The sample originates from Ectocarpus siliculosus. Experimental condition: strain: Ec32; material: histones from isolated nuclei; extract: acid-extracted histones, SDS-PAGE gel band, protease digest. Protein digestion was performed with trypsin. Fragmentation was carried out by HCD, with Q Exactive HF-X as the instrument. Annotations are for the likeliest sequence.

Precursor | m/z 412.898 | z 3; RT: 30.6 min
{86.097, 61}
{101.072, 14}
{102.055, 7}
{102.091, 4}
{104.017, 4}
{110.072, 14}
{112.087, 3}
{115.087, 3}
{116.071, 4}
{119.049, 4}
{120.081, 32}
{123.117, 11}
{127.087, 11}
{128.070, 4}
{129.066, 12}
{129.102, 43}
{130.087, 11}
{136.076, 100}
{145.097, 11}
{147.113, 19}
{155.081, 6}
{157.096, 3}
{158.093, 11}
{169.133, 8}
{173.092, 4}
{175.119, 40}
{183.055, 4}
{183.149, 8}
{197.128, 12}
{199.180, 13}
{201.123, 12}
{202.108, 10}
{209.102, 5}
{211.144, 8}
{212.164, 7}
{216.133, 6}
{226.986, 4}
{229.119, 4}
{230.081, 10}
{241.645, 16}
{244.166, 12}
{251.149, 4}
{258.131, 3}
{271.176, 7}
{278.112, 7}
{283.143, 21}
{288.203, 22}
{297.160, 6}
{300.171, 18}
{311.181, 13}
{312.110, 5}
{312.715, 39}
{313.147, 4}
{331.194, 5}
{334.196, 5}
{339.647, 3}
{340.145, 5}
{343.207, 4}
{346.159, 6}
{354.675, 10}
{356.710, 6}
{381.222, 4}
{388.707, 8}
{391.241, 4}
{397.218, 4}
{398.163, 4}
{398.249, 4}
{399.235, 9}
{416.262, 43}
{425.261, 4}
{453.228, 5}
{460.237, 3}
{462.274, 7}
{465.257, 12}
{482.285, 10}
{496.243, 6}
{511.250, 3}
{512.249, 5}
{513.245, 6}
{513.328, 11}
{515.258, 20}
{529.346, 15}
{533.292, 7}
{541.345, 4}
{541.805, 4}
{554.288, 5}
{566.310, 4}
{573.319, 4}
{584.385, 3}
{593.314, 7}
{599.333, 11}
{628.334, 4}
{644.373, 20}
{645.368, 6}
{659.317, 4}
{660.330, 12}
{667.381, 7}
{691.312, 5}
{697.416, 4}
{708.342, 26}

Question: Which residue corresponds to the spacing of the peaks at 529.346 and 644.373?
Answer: The interval measures 115.027 and matches aspartate (D), residue mass 115.027.

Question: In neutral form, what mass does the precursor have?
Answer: Multiplying (m/z − 1.00728) by 3 gives a neutral mass of 1235.672 Da.

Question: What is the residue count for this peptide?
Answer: Number of residues: 11.

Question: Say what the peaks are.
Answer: 175.12 y1 +R | 288.20 y2 +L | 416.26 y3 +Q | 529.35 y4 +L | 644.37 y5 +D | 541.81 y9(2+) | 155.08 b2 +GP | 311.18 b3 +R | 465.26 b5 +PG | 593.31 b6 +Q | 297.16 b6(2+) | 708.34 b7 +D | 354.68 b7(2+) | 158.09 y1-17 | 271.18 y2-17 | 398.25 y3-18 | 399.24 y3-17 | 533.29 y9-17(2+) | 691.31 b7-17 | 346.16 b7-17(2+) | 127.09 a2 | 511.25 internal-PGQDL | 86.10 imm L/I | 101.07 imm Q | 112.09 imm R-17

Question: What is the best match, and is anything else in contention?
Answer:
  GPRPGQDLQLR | firm